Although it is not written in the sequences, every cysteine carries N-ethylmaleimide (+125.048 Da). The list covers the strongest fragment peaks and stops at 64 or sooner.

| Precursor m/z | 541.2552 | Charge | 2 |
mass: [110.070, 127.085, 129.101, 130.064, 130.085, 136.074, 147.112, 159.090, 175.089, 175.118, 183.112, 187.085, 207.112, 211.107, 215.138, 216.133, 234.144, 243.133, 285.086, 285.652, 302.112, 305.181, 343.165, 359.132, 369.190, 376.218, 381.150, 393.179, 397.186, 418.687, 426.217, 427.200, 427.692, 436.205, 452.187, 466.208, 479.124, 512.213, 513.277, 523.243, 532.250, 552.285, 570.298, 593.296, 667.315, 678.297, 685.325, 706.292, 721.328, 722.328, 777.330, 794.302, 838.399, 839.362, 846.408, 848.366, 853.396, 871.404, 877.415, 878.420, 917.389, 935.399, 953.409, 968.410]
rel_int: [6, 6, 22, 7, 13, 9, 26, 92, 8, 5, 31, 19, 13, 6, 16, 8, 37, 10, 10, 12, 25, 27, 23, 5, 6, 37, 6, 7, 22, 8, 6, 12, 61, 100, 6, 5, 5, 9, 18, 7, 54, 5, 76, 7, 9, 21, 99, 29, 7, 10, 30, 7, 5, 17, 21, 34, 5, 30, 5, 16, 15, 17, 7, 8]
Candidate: (-17.03)-QVWDGHAASK
P(correct): 99%
Lower-ranked matches: none close
Error: -2.8 ppm
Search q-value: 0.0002
Peak annotations: 110.070 (H immonium); 129.101 (y1-H2O); 130.085 (y1-NH3); 147.112 (y1); 159.090 (W immonium); 183.112 (a2); 211.107 (b2); 216.133 (y2-H2O); 234.144 (y2); 285.652 (y6²⁺); 302.112 (int(WD)); 305.181 (y3); 343.165 (y7²⁺); 359.132 (int(WDG)); 369.190 (a3); 376.218 (y4); 381.150 (int(DGHA)); 397.186 (b3); 427.200 (y8-H2O²⁺); 427.692 (y8-NH3²⁺); 436.205 (y8²⁺); 512.213 (b4); 513.277 (y5); 532.250 (p-H2O²⁺); 552.285 (y6-H2O); 570.298 (y6); 667.315 (y7-H2O); 678.297 (a6); 685.325 (y7); 706.292 (b6); 777.330 (b7); 848.366 (b8); 853.396 (y8-H2O); 871.404 (y8); 917.389 (b9-H2O); 935.399 (b9)

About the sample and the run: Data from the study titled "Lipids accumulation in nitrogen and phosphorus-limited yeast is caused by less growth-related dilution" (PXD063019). Organisms in this study: Yarrowia lipolytica and Rhodotorula toruloides. Peptides were generated by digestion with trypsin. These are HCD spectra.